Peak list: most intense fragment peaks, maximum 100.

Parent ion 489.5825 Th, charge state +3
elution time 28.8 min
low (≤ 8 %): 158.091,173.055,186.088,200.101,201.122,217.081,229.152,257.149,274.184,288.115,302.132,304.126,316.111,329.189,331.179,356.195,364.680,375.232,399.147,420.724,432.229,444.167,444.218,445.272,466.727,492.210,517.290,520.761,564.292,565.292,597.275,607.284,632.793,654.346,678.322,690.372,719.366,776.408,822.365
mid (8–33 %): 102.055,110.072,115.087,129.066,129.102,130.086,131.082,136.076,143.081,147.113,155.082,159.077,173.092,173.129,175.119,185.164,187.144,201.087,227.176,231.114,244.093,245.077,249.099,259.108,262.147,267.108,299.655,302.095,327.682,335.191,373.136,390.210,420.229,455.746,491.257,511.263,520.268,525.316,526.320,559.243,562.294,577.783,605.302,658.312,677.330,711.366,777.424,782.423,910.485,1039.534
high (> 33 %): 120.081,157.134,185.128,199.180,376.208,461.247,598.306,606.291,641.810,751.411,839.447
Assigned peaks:
* 175.119 = y1
* 390.210 = y3
* 461.247 = y4
* 598.306 = y5
* 299.655 = y5^2
* 356.195 = y6^2
* 782.423 = y7
* 839.447 = y8
* 420.229 = y8^2
* 910.485 = y9
* 455.746 = y9^2
* 1039.534 = y10
* 520.268 = y10^2
* 577.783 = y11^2
* 606.291 = y12^2
* 641.810 = y13^2
* 677.330 = y14^2
* 185.128 = b2
* 158.091 = y1-17
* 444.218 = y4-17
* 511.263 = y10-18^2
* 157.134 = a2
* 115.087 = internal-AA-28
* 129.066 = internal-AG
* 143.081 = internal-AA
* 173.055 = internal-GD
* 173.092 = internal-EA-28
* 200.101 = internal-AQ
* 201.087 = internal-EA
* 217.081 = internal-DE-28
* 244.093 = internal-AGD
* 245.077 = internal-DE
* 373.136 = internal-AGDE
* 102.055 = immonium E
* 110.072 = immonium H
Proposed peptide: LAAGDEAGALHAQSR
Assignment confidence: very high, 99%
Could also be: none in contention
Molecular formula: C60H99N21O22 | Calculated mass: 1465.7274 Da | Share of listed intensity explained: 54% | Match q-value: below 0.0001 | Source protein: Probable lipid II flippase MurJ (murJ, A0ABX6ELS3) | Position in protein: 291-305 | Precursor neutral mass: 1465.726 Da | Order taken from the database: Q13-S14

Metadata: The analysed material came from Methylocystis hydrogenophila. Sample details: strain: SC2; material: cells. The protein sample was treated with trypsin for digestion. The measurements were made on Q Exactive.